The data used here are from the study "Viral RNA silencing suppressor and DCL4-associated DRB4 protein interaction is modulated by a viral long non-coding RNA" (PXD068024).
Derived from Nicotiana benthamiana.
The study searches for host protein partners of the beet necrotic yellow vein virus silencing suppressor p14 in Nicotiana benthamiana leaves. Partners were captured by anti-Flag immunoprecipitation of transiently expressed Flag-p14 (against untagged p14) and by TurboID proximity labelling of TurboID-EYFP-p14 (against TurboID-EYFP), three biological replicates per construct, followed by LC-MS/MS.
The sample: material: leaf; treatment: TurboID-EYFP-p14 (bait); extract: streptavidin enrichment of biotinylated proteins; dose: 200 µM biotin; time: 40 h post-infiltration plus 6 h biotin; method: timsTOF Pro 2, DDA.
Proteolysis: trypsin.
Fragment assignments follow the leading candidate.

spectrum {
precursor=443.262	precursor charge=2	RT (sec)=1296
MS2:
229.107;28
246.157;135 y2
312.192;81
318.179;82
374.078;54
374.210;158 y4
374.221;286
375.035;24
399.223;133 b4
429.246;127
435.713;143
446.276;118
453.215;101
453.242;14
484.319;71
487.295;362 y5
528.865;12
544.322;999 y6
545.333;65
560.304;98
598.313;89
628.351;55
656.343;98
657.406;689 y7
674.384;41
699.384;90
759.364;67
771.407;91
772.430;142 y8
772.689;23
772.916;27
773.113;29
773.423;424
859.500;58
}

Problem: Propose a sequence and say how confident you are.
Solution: LDIGIGAAR
Estimated confidence: 99%

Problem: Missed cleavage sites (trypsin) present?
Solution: None present.

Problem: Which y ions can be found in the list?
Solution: y2, y4, y5, y6, y7 and y8.

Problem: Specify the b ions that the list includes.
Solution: b4.

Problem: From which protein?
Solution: non-specific serine/threonine protein kinase (LOC104238881, A0A1U7XHZ6, Nicotiana sylvestris), residues 631 to 639 (not unique: other genes encoding it, 1).